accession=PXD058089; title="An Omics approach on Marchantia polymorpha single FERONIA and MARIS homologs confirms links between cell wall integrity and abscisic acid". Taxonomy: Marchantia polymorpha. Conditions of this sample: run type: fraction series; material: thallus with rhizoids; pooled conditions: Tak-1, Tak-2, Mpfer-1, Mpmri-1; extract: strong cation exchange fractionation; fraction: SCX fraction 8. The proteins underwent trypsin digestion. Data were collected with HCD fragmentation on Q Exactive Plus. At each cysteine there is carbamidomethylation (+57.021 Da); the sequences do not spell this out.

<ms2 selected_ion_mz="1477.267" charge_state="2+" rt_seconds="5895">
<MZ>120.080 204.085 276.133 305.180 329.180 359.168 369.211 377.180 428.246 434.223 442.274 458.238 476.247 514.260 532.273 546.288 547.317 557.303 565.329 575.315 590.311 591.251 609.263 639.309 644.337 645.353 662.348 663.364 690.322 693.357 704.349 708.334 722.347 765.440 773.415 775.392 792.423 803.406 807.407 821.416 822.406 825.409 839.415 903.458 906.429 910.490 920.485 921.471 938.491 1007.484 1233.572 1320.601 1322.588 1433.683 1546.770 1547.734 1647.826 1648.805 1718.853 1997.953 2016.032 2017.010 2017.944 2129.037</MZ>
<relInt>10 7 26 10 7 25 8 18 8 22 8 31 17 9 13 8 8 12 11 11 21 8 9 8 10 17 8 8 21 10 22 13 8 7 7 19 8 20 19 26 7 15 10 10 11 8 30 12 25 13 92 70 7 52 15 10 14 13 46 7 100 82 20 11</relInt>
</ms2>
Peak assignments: 305.18 = y(3), 434.22 = y(4), 590.31 = y(6), 704.35 = y(7), 775.39 = y(8), 906.43 = y(9), 1007.48 = y(10), 1233.57 = y(12), 1320.60 = y(13), 1433.68 = y(14), 1546.77 = y(15), 1647.83 = y(16), 1718.85 = y(17), 2016.03 = y(20), 276.13 = b(2), 377.18 = b(3), 476.25 = b(4), 575.32 = b(5), 662.35 = b(6), 825.41 = b(7), 938.49 = b(8), 708.33 = y(14)-H2O²⁺, 359.17 = b(3)-H2O, 458.24 = b(4)-H2O, 557.30 = b(5)-H2O, 644.34 = b(6)-H2O, 920.49 = b(8)-H2O, 921.47 = b(8)-NH3, 547.32 = a(5), 329.18 = int QTV, 369.21 = int PTVA, 428.25 = int QTVV, 120.08 = F immonium
Best hit: FQTVVSYLPTVATILSPETMANGVETGK - confident
Modified residues: none; Elemental formula: C132H213N31O43S; Theoretical neutral mass: 2952.5154 Da; Explained intensity: 66%; Backbone bonds with an ion: 20 of 27; Observed mass: 2952.519 Da; Residues the ladder does not order: F1-Q2, P9-V11, P17-E18, G23-V24, T26-K28